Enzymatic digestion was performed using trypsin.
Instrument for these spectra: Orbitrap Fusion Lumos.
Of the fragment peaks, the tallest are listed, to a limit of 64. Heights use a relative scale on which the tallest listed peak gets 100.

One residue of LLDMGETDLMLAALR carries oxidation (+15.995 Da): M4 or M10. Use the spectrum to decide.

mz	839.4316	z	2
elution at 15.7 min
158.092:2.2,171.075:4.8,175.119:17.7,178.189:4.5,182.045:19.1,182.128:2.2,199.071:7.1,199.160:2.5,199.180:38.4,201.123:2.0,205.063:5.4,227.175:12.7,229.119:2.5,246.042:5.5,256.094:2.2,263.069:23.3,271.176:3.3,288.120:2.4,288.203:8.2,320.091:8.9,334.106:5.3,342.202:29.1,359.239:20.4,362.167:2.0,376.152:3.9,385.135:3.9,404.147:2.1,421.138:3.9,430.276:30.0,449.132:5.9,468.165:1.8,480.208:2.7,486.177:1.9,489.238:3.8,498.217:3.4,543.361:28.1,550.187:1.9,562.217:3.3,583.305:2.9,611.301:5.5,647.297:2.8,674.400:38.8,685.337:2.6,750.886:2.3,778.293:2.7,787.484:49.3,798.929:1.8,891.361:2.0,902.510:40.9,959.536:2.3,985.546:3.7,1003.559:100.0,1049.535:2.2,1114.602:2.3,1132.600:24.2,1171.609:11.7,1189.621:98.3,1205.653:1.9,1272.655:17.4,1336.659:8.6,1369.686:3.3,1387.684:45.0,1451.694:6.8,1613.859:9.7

With the modification on M4 there is a fit to y7 at 787.484, y9 at 1003.559 and y11 at 1189.621; with it on M10 there is not. The modification lies on M4, hence LLDM[Oxidation]GETDLMLAALR.

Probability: 0.99
Peaks accounted for: 158.092 [y1-NH3], 175.119 [y1], 199.180 [a2], 201.123 [int LD-CO], 205.063 [int M[Oxidation]G], 227.175 [b2], 229.119 [int LD], 263.069 [int DM[Oxidation]], 271.176 [y2-NH3], 288.120 [int GET], 288.203 [y2], 320.091 [int DM[Oxidation]G], 334.106 [int M[Oxidation]GE], 342.202 [b3], 359.239 [y3], 376.152 [int LDM[Oxidation]], 430.276 [y4], 449.132 [int DM[Oxidation]GE], 489.238 [b4], 543.361 [y5], 611.301 [b6-CH4SO], 674.400 [y6], 787.484 [y7], 902.510 [y8], 985.546 [y9-H2O], 1003.559 [y9], 1132.600 [y10], 1171.609 [y11-H2O], 1189.621 [y11], 1272.655 [y12-CH4SO], 1336.659 [y12], 1387.684 [y13-CH4SO], 1451.694 [y13]